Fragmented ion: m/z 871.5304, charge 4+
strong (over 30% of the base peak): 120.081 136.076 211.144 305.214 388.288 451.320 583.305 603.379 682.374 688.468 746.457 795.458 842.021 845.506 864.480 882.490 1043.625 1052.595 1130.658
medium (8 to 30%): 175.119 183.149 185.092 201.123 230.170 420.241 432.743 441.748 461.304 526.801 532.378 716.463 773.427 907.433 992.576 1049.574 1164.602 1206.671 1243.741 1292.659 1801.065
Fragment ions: y(1)+ = 175.119, y(6)+ = 746.457, y(9)+ = 1043.625, y(10)+ = 1130.658, y(11)+ = 1243.741, y(16)+ = 1801.065, b(1)+ = 420.241, b(2)+ = 583.305, b(3)+ = 682.374, b(4)+ = 795.458, b(5)+ = 882.490, b(7)+ = 1052.595, b(10)++ = 842.021, b(5)-H2O+ = 864.480, internal PL-CO = 183.149, internal SP = 185.092, internal IS = 201.123, internal PL = 211.144, internal VK[+304.2071] = 532.378, internal GVVK[+304.2071] = 688.468, imm. F = 120.081, imm. Y = 136.076, cleaved tag = 305.214
Interpretation: [+304.2071]-DYVISLGVVK[+304.2071]PLLSFISPSIPITFLR (confidence 90%)
PTMs: a TMTpro tag on the N-terminus and a TMTpro tag on K10 | Theoretical neutral mass: 3482.0813 Da | Precursor mass error: +3.2 ppm | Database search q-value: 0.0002 | From protein: Importin subunit alpha-3 (Kpna4, O35343) | Protein's organism: Mus musculus | Order not fixed by the main ion series: L6-G7, V8-K10, P11-F15, P18-I20, P21-L25

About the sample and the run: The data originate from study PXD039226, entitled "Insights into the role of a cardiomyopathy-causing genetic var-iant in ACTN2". Taxonomy: Mus musculus. Experimental condition: strain: C57BL/6J; material: embryonic heart ventricle; time: embryonic day 15.5; multiplexed genotypes: wild type and homozygous Actn2 p.Met228Thr (6 each). enzyme=trypsin. Instrument: Q Exactive HF.